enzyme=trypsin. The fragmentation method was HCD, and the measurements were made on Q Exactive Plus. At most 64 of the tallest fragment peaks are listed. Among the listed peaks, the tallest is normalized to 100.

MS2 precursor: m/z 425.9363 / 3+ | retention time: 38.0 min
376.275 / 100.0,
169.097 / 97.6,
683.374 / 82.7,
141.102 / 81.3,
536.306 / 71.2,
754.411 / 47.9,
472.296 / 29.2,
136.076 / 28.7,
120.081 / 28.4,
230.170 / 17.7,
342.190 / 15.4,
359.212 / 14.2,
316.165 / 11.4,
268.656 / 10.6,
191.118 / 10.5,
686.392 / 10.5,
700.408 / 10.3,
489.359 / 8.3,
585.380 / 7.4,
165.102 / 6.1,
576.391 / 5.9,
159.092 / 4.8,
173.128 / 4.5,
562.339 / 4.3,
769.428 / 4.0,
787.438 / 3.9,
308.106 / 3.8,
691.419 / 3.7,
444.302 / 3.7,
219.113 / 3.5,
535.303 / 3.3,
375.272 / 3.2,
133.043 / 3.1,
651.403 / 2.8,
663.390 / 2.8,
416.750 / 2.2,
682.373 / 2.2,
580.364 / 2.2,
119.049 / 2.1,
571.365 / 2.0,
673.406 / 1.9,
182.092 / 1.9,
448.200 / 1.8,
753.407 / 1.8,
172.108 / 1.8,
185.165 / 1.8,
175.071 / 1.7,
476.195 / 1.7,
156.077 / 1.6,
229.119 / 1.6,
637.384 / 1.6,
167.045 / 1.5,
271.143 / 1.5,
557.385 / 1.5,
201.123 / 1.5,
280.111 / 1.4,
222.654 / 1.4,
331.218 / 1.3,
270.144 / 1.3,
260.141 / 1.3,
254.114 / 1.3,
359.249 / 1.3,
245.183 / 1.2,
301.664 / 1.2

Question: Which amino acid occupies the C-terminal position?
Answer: Lysine, symbol K.

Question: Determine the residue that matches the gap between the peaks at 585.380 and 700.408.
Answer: That is a gap of 115.028, so it matches aspartate (D) (residue mass 115.027).

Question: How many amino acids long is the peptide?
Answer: Number of residues: 7.

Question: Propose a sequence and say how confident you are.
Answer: [TMT6plex]-EIIDSLK[TMT6plex] (prob. 99%)

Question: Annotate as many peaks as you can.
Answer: {"376.275": "y(1)", "489.359": "y(2)", "245.183": "y(2)(2+)", "576.391": "y(3)", "691.419": "y(4)", "359.212": "b(1)", "472.296": "b(2)", "585.380": "b(3)", "700.408": "b(4)", "787.438": "b(5)", "359.249": "y(1)-NH3", "673.406": "y(4)-H2O", "769.428": "b(5)-H2O", "331.218": "a(1)", "444.302": "a(2)", "557.385": "a(3)", "230.170": "whole tag"}

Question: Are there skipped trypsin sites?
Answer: None.